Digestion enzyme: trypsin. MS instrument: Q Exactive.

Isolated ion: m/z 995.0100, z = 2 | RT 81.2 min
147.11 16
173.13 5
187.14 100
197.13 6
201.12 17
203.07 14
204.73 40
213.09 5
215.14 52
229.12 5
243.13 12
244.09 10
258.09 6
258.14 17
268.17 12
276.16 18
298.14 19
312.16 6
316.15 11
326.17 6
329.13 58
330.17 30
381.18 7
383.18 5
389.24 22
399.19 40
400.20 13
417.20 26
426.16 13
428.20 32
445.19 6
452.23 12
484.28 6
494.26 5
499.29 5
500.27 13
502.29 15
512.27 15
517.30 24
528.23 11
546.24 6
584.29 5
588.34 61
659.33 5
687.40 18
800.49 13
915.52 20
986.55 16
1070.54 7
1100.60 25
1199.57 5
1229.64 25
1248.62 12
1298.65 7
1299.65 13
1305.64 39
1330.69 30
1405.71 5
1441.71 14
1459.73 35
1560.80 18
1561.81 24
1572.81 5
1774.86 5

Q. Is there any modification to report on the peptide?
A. No, none to report.

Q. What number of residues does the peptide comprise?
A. Length: 18 residues.

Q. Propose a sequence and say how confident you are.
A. TIDSLETENADLVAQIEK
Confidence in the match: 99%

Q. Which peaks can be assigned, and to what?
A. y1 (147.11) | y2 (276.16) | y3 (389.24) | y4 (517.30) | y5 (588.34) | y6 (687.40) | y7 (800.49) | y8 (915.52) | y9 (986.55) | y10 (1100.60) | y11 (1229.64) | y12 (1330.69) | y13 (1459.73) | y14 (1572.81) | y16 (1774.86) | b2 (215.14) | b3 (330.17) | b4 (417.20) | b6 (659.33) | y2-H2O (258.14) | y4-H2O (499.29) | y4-NH3 (500.27) | y13-H2O (1441.71) | b2-H2O (197.13) | b3-H2O (312.16) | b4-H2O (399.19) | b5-H2O (512.27) | a2 (187.14) | internal SL-CO (173.13) | internal SL (201.12) | internal DS (203.07) | internal ID (229.12) | internal LE (243.13) | internal EN (244.09) | internal IDS-H2O (298.14) | internal IDS (316.15) | internal DSLE (445.19)

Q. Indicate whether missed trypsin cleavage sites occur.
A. No missed cleavages.

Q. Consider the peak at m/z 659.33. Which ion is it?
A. m/z 659.33: b6, the first 6 residues (TIDSLE), charge 1+.

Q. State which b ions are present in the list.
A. b2, b3, b4 and b6.